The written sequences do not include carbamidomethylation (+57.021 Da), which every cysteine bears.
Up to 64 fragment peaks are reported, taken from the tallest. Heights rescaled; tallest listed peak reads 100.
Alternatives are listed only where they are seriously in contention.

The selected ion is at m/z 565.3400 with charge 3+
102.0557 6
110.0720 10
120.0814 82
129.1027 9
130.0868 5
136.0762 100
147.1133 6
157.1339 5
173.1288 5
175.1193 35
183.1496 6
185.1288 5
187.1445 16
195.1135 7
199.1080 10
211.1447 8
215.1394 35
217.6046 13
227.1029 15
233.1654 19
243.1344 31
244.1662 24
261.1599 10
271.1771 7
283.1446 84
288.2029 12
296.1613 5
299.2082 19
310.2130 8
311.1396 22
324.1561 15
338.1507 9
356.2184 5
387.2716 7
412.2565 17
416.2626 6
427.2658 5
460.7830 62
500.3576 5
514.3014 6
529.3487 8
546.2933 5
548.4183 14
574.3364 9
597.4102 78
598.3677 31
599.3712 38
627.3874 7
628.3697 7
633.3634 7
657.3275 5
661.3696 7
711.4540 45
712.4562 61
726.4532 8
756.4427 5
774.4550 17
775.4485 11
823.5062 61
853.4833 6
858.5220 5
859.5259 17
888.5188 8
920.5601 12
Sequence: LSK[GG]ALFPPEPLVLR
Match confidence: almost certain, 99%
Modifications: a diglycine remnant of ubiquitin on K3 | Molecular formula: C80H132N20O20 | Monoisotopic mass: 1692.9927 Da | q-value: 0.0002 | Protein match: Patatin-like phospholipase domain-containing protein 2 (PNPLA2, Q96AD5) | Protein positions: 222-235
Fragment matches:
102.0557 6 Imm-E
110.0720 10 ?
120.0814 82 Imm-F
129.1027 9 ?
130.0868 5 ?
136.0762 100 ?
147.1133 6 ?
157.1339 5 ?
173.1288 5 a2
175.1193 35 y1
183.1496 6 ?
185.1288 5 ?
187.1445 16 ?
195.1135 7 ?
199.1080 10 ?
211.1447 8 ?
215.1394 35 ?
217.6046 13 ?
227.1029 15 ?
233.1654 19 ?
243.1344 31 ?
244.1662 24 ?
261.1599 10 ?
271.1771 7 y2-NH3
283.1446 84 ?
288.2029 12 y2
296.1613 5 ?
299.2082 19 y5++
310.2130 8 int(PLV)
311.1396 22 ?
324.1561 15 int(PPE)
338.1507 9 ?
356.2184 5 ?
387.2716 7 y3
412.2565 17 y7++
416.2626 6 ?
427.2658 5 int(K[GG]AL)
460.7830 62 y8++
500.3576 5 y4
514.3014 6 b4
529.3487 8 ?
546.2933 5 ?
548.4183 14 ?
574.3364 9 int(K[GG]ALF)
597.4102 78 y5
598.3677 31 ?
599.3712 38 ?
627.3874 7 b5
628.3697 7 ?
633.3634 7 int(PPEPLV)
657.3275 5 ?
661.3696 7 ?
711.4540 45 ?
712.4562 61 ?
726.4532 8 y6
756.4427 5 b6-H2O
774.4550 17 b6
775.4485 11 ?
823.5062 61 y7
853.4833 6 ?
858.5220 5 ?
859.5259 17 ?
888.5188 8 ?
920.5601 12 y8

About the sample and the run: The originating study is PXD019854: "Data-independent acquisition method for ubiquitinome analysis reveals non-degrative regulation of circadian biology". In terms of species, the sample is from Homo sapiens. Sample details: strain: U2OS; material: cells; treatment: MG132 (proteasome inhibitor); dose: 10 µM; time: 4 h; medium: DMEM with 10% fetal bovine serum; extract: diGly (K-ε-GG) antibody enrichment; fraction: pool P1. Proteolysis: trypsin. The mass spectrometer used was Q Exactive, with HCD as the fragmentation method.